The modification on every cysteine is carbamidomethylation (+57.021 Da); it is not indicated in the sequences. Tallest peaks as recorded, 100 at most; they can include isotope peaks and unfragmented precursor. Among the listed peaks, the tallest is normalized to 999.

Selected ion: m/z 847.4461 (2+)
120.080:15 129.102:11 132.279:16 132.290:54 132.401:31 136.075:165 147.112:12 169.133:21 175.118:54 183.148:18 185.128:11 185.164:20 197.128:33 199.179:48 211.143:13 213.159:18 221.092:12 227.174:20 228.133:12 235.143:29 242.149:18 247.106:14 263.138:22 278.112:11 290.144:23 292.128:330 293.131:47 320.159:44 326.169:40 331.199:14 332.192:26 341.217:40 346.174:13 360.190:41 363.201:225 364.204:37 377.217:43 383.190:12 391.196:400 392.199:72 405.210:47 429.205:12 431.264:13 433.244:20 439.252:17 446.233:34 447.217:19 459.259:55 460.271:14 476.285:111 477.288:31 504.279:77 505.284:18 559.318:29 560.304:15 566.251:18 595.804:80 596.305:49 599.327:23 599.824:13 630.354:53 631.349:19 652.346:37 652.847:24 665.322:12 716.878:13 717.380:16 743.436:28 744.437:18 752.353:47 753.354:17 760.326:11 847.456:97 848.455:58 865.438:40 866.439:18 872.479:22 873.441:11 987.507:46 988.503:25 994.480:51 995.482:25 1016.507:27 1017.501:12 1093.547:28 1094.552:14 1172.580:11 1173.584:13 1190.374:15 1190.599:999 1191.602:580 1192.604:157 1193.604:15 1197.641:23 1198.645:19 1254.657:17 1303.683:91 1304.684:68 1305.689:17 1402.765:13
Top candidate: AGYVIPVEISVFEDR, probability 99%
PTMs: none; Molecular formula: C78H120N18O24; Theoretical neutral mass: 1692.8723 Da; Precursor mass error: +3.2 ppm; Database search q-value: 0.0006; Observed mass: 1692.878 Da
Interpreted peaks:
120.080	Imm-F
136.075	Imm-Y
169.133	PV-CO internal
175.118	y1
183.148	IP-CO internal
185.164	VI-CO internal
197.128	PV internal
211.143	IP internal
213.159	VI internal
221.092	GY internal
235.143	YV-CO internal
263.138	YV internal
290.144	y2
292.128	b3
293.131	b3 13C
320.159	GYV internal
326.169	PVE internal
363.201	a4
364.204	a4 13C
391.196	b4
392.199	b4 13C
433.244	GYVI internal
439.252	IPVE internal
476.285	a5
477.288	a5 13C
504.279	b5
505.284	b5 13C
566.251	y4
595.804	y10^2
596.305	y10^2 13C
652.346	y11^2
652.847	y11^2 13C
665.322	y5
752.353	y6
753.354	y6 13C
865.438	y7
866.439	y7 13C
994.480	y8
995.482	y8 13C
1093.547	y9
1094.552	y9 13C
1172.580	y10-H2O
1173.584	y10-H2O 13C
1190.599	y10
1191.602	y10 13C
1192.604	y10 13C2
1193.604	y10 13C3
1303.683	y11
1304.684	y11 13C
1305.689	y11 13C2

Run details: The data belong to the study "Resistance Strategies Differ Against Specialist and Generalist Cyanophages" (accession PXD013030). Sample details: organism: Synechococcus; treatment: cyanophage infection. Digestion was done with trypsin. Spectra from Q Exactive, fragmentation method HCD.